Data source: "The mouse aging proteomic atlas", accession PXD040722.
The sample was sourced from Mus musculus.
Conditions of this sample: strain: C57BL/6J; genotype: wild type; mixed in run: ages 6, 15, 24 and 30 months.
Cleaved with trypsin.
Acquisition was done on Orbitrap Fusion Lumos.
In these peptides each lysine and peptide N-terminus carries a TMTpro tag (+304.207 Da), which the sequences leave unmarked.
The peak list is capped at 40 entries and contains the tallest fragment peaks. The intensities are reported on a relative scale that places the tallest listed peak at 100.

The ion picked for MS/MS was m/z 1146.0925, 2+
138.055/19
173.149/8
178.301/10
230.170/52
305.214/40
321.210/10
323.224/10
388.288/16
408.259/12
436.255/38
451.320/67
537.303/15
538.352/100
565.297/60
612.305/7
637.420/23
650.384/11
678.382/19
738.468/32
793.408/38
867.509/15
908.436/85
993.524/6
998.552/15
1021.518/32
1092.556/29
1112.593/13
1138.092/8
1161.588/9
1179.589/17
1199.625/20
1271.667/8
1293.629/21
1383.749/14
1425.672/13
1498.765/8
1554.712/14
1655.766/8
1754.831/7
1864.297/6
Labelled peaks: 451.320 is y1, 538.352 is y2, 637.420 is y3, 738.468 is y4, 867.509 is y5, 998.552 is y6, 1112.593 is y7, 1199.625 is y8, 1383.749 is y10, 1498.765 is y11, 436.255 is b1, 565.297 is b2, 678.382 is b3, 793.408 is b4, 908.436 is b5, 1021.518 is b6, 1092.556 is b7, 1179.589 is b8, 1293.629 is b9, 1161.588 is b8-H2O, 408.259 is a1, 537.303 is a2, 650.384 is a3, 993.524 is a6, 305.214 is tag ion
Putative peptide: MEIDDLASNMETVSK [99%]
Modified residues: only the fixed ones
Calculated monoisotopic mass: 2290.1682 Da
Precursor mass error: +1.0 ppm
Explained intensity: 79%
From protein: Myosin-4 (Myh4, Q5SX39)
Location: 1230-1244
Species: Mus musculus